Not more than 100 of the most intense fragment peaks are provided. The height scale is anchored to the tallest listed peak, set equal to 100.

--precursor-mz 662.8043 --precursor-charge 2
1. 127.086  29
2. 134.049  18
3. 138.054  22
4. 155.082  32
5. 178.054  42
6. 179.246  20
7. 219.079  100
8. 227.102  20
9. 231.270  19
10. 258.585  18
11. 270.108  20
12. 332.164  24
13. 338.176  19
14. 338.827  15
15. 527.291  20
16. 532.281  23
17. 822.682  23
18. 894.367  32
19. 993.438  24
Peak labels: {"b_2": 219.079, "y_8": 894.367, "b_2-CH4SO": 155.082, "y_9": 993.438, "b_3": 332.164, "y_5": 532.281}
First choice: AM[+15.9949]LVC[+57.0215]SDAATNR
Confidence: 0.90
Modifications: oxidation on M2 and carbamidomethylation on C5 | Molecular formula: C51H89N17O20S2 | Error: +2.2 ppm | Matched intensity: 45% | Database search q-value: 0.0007 | From protein: Semaphorin-7A (Sema7a, Q9QUR8) | Neutral mass: 1323.594 Da | Order not fixed by the main ion series: A1-M2, C5-D7, A8-R12

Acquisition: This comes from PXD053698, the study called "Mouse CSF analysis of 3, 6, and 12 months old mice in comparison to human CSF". The study covers Homo sapiens and Mus musculus. 5 µl CSF digested with LysC/trypsin in deoxycholate buffer, reduced/alkylated, STAGE-tip C18 desalted; nanoLC C18 30 cm column, 200 min gradient, Q Exactive top-10 data-dependent acquisition, label-free quantification. Conditions of this sample: material: cerebrospinal fluid. Cleavage enzyme: trypsin. MS/MS on Q Exactive, fragmentation by HCD.